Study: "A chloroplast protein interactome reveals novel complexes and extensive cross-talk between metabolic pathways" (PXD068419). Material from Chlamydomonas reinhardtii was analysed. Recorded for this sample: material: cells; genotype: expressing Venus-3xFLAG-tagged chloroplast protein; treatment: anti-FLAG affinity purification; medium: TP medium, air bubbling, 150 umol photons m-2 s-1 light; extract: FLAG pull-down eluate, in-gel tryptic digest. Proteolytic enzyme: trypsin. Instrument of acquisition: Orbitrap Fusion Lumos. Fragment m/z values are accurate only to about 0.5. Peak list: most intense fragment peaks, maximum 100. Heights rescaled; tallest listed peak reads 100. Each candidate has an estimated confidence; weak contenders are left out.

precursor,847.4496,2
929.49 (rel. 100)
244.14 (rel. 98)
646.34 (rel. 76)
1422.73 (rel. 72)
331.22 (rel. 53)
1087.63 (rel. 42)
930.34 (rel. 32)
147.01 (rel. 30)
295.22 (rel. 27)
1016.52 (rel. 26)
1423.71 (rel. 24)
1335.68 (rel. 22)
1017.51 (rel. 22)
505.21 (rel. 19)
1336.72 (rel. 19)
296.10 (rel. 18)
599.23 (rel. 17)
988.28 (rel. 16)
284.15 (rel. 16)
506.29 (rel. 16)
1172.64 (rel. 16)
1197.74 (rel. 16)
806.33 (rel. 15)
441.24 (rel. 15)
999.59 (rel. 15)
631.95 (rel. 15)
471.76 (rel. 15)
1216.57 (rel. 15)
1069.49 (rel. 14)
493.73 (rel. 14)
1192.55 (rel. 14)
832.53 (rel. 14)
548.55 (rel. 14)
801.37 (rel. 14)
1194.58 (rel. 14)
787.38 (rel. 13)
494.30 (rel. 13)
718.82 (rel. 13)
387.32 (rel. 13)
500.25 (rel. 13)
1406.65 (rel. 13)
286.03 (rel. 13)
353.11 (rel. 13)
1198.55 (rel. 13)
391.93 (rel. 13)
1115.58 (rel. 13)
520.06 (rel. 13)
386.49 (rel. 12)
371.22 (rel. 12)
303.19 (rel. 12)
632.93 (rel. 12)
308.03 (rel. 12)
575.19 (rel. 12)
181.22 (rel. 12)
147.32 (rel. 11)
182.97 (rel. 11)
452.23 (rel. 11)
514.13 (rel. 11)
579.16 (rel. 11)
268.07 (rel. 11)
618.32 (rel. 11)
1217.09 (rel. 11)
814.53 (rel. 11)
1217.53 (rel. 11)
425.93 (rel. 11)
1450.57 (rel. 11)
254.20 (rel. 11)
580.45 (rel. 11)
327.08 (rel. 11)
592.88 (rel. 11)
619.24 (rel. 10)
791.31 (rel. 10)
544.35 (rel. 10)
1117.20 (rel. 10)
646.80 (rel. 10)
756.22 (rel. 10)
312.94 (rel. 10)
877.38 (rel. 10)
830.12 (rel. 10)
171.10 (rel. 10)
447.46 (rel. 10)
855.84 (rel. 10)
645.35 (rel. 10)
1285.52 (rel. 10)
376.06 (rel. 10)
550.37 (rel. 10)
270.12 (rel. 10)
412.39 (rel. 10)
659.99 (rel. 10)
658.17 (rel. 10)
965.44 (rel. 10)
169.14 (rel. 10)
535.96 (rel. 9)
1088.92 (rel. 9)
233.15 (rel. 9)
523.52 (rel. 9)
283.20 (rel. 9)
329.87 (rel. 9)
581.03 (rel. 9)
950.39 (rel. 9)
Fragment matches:
147.01: y(1) +K
244.14: y(2) +P
331.22: y(3) +S
579.16: y(5) +TF
646.34: b(6)
814.53: b(8) +PA
929.49: b(9) +D
1016.52: b(10) +S
1115.58: b(11) +V
1216.57: b(12) +T
303.19: b(2)-NH3
505.21: a(5)
618.32: a(6)
1422.73: a(14)
930.34: b(9) 13C
Peptide call: YRAAALPADSVTFSPK (99%)
PTMs: none; Formula: C77H120N20O23; Calculated monoisotopic mass: 1692.8835 Da; Precursor error: +0.7 ppm; Explained intensity: 35%; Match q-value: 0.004; From protein: Rhodanese domain-containing protein (CHLRE_05g247450v5, A0A2K3DS48); Position in protein: 493-508; Neutral mass: 1692.885 Da